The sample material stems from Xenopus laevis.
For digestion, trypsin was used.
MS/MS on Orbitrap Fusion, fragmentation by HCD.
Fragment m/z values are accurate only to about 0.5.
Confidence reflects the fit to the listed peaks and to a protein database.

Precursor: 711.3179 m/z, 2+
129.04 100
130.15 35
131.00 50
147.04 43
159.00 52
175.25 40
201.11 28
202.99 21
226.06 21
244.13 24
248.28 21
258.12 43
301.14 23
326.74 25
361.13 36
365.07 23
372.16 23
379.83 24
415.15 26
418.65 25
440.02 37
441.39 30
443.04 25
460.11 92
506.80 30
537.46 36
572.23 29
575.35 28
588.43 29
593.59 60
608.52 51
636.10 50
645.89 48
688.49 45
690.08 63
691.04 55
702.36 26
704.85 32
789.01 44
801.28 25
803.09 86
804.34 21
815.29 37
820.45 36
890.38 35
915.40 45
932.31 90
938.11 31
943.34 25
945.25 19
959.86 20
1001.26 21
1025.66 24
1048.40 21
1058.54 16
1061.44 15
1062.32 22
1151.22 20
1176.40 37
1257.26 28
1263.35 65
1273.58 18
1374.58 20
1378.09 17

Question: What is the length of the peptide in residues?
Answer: Residue count: 13.

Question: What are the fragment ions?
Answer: y1 at 147.04, y4 at 460.11, y6 at 690.08, y8 at 932.31, y9 at 1061.44, y10 at 1176.40, y11 at 1263.35, b2 at 159.00, b4 at 361.13, y1-H2O at 129.04, y4-NH3 at 443.04, a2 at 131.00, precursor-H2O^2+ at 702.36

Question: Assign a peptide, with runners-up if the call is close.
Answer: SASDEELETPTDK (99%)